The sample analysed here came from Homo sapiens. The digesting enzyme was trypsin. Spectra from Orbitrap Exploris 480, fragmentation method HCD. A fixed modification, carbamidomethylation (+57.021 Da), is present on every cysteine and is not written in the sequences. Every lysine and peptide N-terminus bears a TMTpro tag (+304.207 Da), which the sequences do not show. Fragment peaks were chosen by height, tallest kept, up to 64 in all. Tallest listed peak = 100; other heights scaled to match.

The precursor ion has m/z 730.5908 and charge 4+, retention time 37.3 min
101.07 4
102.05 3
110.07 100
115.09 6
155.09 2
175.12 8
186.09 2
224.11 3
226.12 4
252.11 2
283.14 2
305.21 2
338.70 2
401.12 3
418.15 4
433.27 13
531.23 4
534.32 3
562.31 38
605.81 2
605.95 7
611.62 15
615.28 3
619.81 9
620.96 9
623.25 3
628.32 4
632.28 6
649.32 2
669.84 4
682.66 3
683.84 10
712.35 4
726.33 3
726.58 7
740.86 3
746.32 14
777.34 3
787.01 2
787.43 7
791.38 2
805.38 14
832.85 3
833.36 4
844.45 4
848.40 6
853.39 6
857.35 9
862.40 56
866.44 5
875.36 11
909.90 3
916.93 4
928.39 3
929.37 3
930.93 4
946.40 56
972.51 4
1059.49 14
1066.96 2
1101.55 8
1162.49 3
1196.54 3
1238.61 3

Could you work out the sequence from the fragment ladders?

The precursor m/z of 730.5908 at charge 4+ translates to a neutral mass of 2918.334 Da.

y-ion series, C-terminus onward, starting at 19.018 (water plus a proton):
y1 175.12: +156.10 = R
y2 418.15: +243.03 = Y(+79.97)
y3 531.23: +113.08 = L/I
y4 632.28: +101.05 = T
y5 746.32: +114.04 = N
y6 875.36: +129.04 = E
y7 946.40: +71.04 = A
y8 1059.49: +113.09 = L/I
y9 1196.54: +137.05 = H
Intact peptide (MH+) less the final y ion: 1722.80 = a gap, left open

We read the b series from the N-terminus, starting from a proton (1.007):
b1 433.27: +432.26 = Q with the terminal +304.21
b2 562.31: +129.04 = E
b4 787.43: +225.12 = perhaps P + Q (order unknown)
b5 844.45: +57.02 = G
b6 972.51: +128.06 = Q
b7 1101.55: +129.04 = E
b8 1238.61: +137.06 = H

b 1238.61 plus y 1196.54 differs from the neutral mass plus two protons by 485.20 = a gap, left open

What the steps support is QE<gap 225.12>GQEH<gap 485.20>HLAENTLY(+79.97)R; they leave the rest open. Leu and Ile weigh the same, so both are written L.

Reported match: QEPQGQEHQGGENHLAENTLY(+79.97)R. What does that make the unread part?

PQ accounts for the 225.12 gap (calc. 225.111).
QGGEN accounts for the 485.20 gap (calc. 485.187).
Peptide mass: 2918.327 Da (calculated).

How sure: 0.99
Fragment annotation: {"immonium Q": 101.07, "immonium E": 102.05, "immonium H": 110.07, "y1": 175.12, "int(QG)": 186.09, "int(NH-CO)": 224.11, "int(PQ)": 226.12, "int(NH)": 252.11, "int(PQG)": 283.14, "tag ion": 305.21, "y2-NH3": 401.12, "y2": 418.15, "b1": 433.27, "y3": 531.23, "a2": 534.32, "b2": 562.31, "b8^2": 619.81, "b14^3": 620.96, "y4": 632.28, "b9^2": 683.84, "b10^2": 712.35, "precursor-NH3^4": 726.33, "precursor-NH3^4 M+1": 726.58, "b11^2": 740.86, "y5": 746.32, "y13^2": 777.34, "b4": 787.43, "b12^2": 805.38, "y14-NH3^2": 832.85, "y14-NH3^2 M+1": 833.36, "b5": 844.45, "b13-H2O^2": 853.39, "y6-H2O": 857.35, "b13^2": 862.40, "y6": 875.36, "y15^2": 909.90, "y7-H2O": 928.39, "y7-NH3": 929.37, "b14^2": 930.93, "y7": 946.40, "b6": 972.51, "y8": 1059.49, "y18^2": 1066.96, "b7": 1101.55, "y9": 1196.54, "b8": 1238.61}